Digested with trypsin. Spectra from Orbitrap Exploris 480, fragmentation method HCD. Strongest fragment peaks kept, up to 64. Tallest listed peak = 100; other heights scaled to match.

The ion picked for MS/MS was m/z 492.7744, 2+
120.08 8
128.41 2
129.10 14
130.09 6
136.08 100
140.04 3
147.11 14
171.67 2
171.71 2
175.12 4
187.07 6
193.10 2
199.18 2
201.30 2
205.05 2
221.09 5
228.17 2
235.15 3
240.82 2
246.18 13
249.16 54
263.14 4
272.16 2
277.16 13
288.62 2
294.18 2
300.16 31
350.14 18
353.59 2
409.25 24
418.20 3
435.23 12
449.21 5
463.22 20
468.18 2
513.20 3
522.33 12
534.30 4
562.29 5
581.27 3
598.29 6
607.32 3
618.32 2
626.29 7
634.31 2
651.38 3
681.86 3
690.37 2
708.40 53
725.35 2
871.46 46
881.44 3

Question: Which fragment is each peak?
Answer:
m/z 147.11: y1
m/z 246.18: y2
m/z 409.25: y3
m/z 522.33: y4
m/z 651.38: y5
m/z 708.40: y6
m/z 871.46: y7
m/z 277.16: b2
m/z 463.22: b4
m/z 129.10: y1-18
m/z 130.09: y1-17
m/z 228.17: y2-18
m/z 249.16: a2
m/z 435.23: a4
m/z 187.07: GE internal
m/z 193.10: YG-28 internal
m/z 221.09: YG internal
m/z 235.15: YV-28 internal
m/z 263.14: YV internal
m/z 300.16: GEI internal
m/z 350.14: YGE internal
m/z 136.08: imm(Y)

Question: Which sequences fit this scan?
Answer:
1. IYGEIYVK	high, 99%